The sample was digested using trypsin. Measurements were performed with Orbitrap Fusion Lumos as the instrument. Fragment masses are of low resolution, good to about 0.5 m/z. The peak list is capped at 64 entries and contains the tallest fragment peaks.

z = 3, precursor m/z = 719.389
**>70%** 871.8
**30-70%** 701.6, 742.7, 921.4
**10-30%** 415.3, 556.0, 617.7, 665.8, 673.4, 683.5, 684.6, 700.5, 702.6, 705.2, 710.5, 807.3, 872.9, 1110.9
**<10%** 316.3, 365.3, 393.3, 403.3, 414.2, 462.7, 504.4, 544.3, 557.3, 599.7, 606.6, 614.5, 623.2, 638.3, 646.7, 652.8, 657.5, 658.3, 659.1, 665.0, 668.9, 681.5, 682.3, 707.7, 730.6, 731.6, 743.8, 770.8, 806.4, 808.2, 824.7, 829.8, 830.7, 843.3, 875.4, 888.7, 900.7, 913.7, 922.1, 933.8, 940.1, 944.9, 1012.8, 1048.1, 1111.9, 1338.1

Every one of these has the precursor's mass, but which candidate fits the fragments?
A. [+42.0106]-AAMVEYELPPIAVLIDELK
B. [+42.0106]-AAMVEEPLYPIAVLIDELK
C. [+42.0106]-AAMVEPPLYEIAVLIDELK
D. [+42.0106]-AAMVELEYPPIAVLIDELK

B ([+42.0106]-AAMVEEPLYPIAVLIDELK). In terms of matched b and y ions, the counts are 15 for A, 17 for B, 12 for C and 15 for D.

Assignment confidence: 0.99
Annotated peaks:
| m/z | ion |
|---|---|
| 504.4 | y_4+ |
| 730.6 | y_6+ |
| 829.8 | y_7+ |
| 900.7 | y_8+ |
| 1110.9 | y_10+ |
| 556.0 | y_10++ |
| 742.7 | y_13++ |
| 807.3 | y_14++ |
| 871.8 | y_15++ |
| 921.4 | y_16++ |
| 316.3 | b_3+ |
| 415.3 | b_4+ |
| 544.3 | b_5+ |
| 673.4 | b_6+ |
| 705.2 | b_13-H2O++ |
| 940.1 | b_17-H2O++ |
| 1111.9 | y_10+ isotope |